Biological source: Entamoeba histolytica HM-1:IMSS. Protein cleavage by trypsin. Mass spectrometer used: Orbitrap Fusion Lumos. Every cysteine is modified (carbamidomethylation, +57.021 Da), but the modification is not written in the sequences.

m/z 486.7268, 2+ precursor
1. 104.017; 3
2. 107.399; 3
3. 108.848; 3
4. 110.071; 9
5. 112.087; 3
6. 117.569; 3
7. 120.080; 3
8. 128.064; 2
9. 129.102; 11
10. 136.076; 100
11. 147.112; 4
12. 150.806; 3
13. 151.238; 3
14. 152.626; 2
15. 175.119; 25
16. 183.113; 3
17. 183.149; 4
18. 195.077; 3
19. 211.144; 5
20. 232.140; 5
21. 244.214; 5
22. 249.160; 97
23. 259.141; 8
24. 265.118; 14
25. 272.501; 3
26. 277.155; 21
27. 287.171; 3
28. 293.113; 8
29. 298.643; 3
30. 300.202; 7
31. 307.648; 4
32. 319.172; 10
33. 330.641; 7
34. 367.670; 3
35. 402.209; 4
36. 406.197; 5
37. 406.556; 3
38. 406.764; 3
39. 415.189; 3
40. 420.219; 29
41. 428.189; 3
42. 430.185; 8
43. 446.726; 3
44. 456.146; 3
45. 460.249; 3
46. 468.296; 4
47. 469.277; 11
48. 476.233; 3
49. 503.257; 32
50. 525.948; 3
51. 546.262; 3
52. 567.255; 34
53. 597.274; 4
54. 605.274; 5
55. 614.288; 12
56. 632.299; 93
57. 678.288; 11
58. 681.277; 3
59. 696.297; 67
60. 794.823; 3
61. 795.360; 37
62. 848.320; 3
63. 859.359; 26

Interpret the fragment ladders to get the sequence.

The uncharged mass of the precursor at m/z 486.7268 (2+) is 971.439 Da.

The y-ion series, read from the C-terminus, with a start of 19.018 (water plus a proton):
y1 175.119: +156.101 = R
y2 232.140: +57.021 = G
y3 319.172: +87.032 = S
y4 420.219: +101.047 = T
y5 567.255: +147.036 = M(+15.99)
y6 696.297: +129.042 = E
y7 859.359: +163.062 = Y
Remainder from the last y ion to MH+: 113.09 = L/I

b fragments, read from the N-terminus, starting with one proton (1.007):
b2 277.155: +276.148 = tentatively L/I + Y, order unknown
b3 406.197: +129.042 = E

Matched peptide: LYEM(+15.99)TSGR. Calculated mass: 971.438 Da. Note that the steps do not separate L from I.

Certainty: 0.99
Annotated peaks: imm(Y) (136.076), a2 (249.160), y6-CH4SO (632.299), y6 (696.297), y7-CH4SO (795.360), y5 (567.255), y5-CH4SO (503.257), y4 (420.219), y7 (859.359), y1 (175.119), b2 (277.155), int YE-CO (265.118), y6-H2O (678.288), y3 (319.172), b2-H2O (259.141), int YE (293.113), y7(2+) (430.185), b3 (406.197), y2 (232.140), y4-H2O (402.209), imm(R-NH3) (112.087)